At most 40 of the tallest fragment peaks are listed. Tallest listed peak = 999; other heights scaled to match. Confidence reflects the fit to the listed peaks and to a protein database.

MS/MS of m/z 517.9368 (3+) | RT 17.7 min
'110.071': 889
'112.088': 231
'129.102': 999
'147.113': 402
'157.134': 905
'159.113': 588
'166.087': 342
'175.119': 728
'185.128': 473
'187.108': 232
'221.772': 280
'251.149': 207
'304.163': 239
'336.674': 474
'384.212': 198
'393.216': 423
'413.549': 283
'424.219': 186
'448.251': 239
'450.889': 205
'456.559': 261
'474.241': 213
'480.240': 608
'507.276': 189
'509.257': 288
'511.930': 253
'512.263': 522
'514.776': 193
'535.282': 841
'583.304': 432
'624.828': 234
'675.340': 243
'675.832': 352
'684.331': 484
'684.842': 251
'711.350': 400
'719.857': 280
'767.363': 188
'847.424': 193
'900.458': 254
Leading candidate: LASDHKDIHSSVSR
Estimated confidence: 0.90
Alternative assignments: nothing close
Elemental formula: C64H106N22O23
Cleavages seen: 10 of 13
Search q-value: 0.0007
Measured neutral mass: 1550.789 Da
Order not fixed by the main ion series: S3-D4, S11-S13
Annotation:
- 110.07: imm. H
- 112.09: imm. R-NH3
- 157.13: a2
- 159.11: int. SV-CO
- 175.12: y1
- 185.13: b2
- 187.11: int. SV
- 251.15: int. IH
- 336.67: y6(2+)
- 384.21: y7-H2O(2+)
- 393.22: y7(2+)
- 448.25: y4
- 456.56: y12(3+)
- 480.24: y13(3+)
- 509.26: b9(2+)
- 511.93: precursor-H2O(3+)
- 512.26: precursor-NH3(3+)
- 514.78: y9(2+)
- 535.28: y5
- 583.30: y10(2+)
- 675.34: y12-H2O(2+)
- 675.83: y12-NH3(2+)
- 684.33: y12(2+)
- 711.35: y13-NH3(2+)
- 719.86: y13(2+)
- 767.36: b7
- 900.46: y8

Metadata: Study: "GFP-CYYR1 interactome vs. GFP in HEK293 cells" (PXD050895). The sample analysed here came from Homo sapiens. The study asks which proteins interact with the previously uncharacterised protein CYYR1. HEK293 cells were transfected with GFP-CYYR1 or GFP alone, and lysates were purified on GFP-Trap resin and compared by label-free quantitative proteomics, with five biological replicates per condition. For digestion, trypsin was used. Recorded with HCD fragmentation (instrument: Q Exactive HF-X).